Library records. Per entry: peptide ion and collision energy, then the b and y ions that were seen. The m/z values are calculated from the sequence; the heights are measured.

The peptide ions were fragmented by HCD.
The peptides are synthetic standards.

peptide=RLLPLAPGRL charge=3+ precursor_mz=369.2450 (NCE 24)
221.642 46 y4 2+
240.668 16 b4 2+
257.161 4 y5 2+
270.192 2 b2
345.224 8 y3
383.277 56 b3
442.277 100 y4
480.329 2 b4
513.314 24 y5
593.413 67 b5
626.398 3 y6
664.450 17 b6

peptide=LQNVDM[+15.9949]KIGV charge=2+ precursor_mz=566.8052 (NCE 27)
118.086 4 y1
175.108 15 y2
242.150 92 b2
288.192 4 y3
356.193 28 b3
389.212 5 y7 2+
416.287 10 y4
423.213 3 b7 2+
446.234 2 y8 2+
455.261 10 b4
479.755 2 b8 2+
508.266 3 b9 2+
510.263 15 y9 2+
563.322 17 y5
570.288 4 b5
678.349 49 y6
777.417 18 y7
845.419 11 b7
891.460 100 y8
958.503 9 b8
1015.524 2 b9
1019.519 3 y9

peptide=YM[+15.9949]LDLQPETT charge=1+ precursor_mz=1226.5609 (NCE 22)
311.106 3 b2
424.190 3 b3
447.209 13 y4
539.217 7 b4
575.267 12 y5
652.301 11 b5
688.351 3 y6
780.360 100 b6
803.378 1 y7
877.412 2 b7
916.462 3 y8
1006.455 6 b8
1107.503 11 b9

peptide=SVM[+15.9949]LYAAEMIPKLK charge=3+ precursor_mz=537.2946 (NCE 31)
147.113 16 y1
187.108 27 b2
243.176 7 y4 2+
260.197 13 y2
299.718 2 y5 2+
334.143 19 b3
388.292 1 y3
447.227 6 b4
465.278 6 y8 2+
485.345 100 y4
500.797 7 y9 2+
582.328 12 y10 2+
598.429 17 y5
610.291 4 b5
638.870 11 y11 2+
681.328 5 b6
712.388 24 y12 2+
729.469 22 y6
752.365 5 b7
858.512 16 y7
881.407 8 b8
929.549 22 y8
1000.586 25 y9
1163.649 15 y10

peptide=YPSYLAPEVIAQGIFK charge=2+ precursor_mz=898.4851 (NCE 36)
147.113 12 y1
261.123 30 b2
294.181 37 y2
348.155 100 b3
407.265 3 y3
438.271 2 y8 2+
464.287 36 y4
511.219 11 b4
551.319 3 y10 2+
592.345 23 y5
624.303 7 b5
663.382 51 y6
776.466 22 y7
875.535 14 y8
921.435 5 b8
1004.578 5 y9
1020.504 7 b9
1101.630 79 y10
1133.588 1 b10
1172.667 28 y11
1285.751 11 y12
1448.815 2 y13
1535.847 3 y14

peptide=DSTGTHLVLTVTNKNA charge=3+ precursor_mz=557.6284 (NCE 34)
203.066 34 b2
204.098 12 y2
274.145 9 y5 2+
332.193 38 y3
356.667 4 b7 2+
374.203 8 y7 2+
406.201 4 b8 2+
446.236 32 y4
462.743 4 b9 2+
480.280 5 y9 2+
513.267 5 b10 2+
547.283 100 y5
599.242 26 b6
646.352 37 y6
712.326 60 b7
734.910 9 y14 2+
747.400 28 y7
811.394 69 b8
860.484 16 y8
924.479 30 b9
959.552 6 y9
1025.526 11 b10